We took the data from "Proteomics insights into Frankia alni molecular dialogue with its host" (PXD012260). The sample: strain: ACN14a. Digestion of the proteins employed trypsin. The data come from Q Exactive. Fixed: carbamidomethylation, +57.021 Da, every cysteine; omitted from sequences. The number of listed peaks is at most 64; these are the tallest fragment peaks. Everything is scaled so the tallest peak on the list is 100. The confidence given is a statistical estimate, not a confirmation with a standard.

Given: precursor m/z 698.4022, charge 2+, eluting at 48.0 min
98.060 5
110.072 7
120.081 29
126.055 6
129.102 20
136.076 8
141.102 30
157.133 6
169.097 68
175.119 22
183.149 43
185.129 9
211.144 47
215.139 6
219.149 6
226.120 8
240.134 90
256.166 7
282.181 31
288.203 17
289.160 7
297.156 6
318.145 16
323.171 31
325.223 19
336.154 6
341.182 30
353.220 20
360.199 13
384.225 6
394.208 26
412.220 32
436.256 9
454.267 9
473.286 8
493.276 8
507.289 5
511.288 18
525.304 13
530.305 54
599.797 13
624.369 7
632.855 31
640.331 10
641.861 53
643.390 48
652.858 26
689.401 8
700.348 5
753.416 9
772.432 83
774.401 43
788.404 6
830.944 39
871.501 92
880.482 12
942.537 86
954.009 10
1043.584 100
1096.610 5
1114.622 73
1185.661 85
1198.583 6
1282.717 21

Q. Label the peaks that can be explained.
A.
mz,ion
175.119,y1 +R
289.160,y2 +N
360.199,y3 +A
473.286,y4 +L
530.305,y5 +G
643.390,y6 +L
772.432,y7 +E
871.501,y8 +V
436.256,y8++
942.537,y9 +A
1043.584,y10 +T
1114.622,y11 +A
1185.661,y12 +A
1282.717,y13 +P
641.861,y13++
211.144,b2 +IP
282.181,b3 +A
353.220,b4 +A
454.267,b5 +T
525.304,b6 +A
624.369,b7 +V
753.416,b8 +E
1096.610,y11-H2O
632.855,y13-H2O++
507.289,b6-H2O
183.149,a2
325.223,a4
689.401,parent-H2O++
141.102,int(PA-CO)
157.133,int(LA-CO)
169.097,int(PA)
185.129,int(LA)
240.134,int(PAA)
341.182,int(PAAT)
412.220,int(PAATA)
511.288,int(PAATAV)

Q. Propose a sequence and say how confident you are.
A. IPAATAVELGLANR (99%)

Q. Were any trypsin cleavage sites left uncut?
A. Count: 0.

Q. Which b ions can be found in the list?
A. b2, b3, b4, b5, b6, b7 and b8.

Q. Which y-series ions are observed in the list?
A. y1, y2, y3, y4, y5, y6, y7, y8, y9, y10, y11, y12 and y13.

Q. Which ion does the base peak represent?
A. m/z 1043.584: y10, the last 10 residues (TAVELGLANR), charge 1+.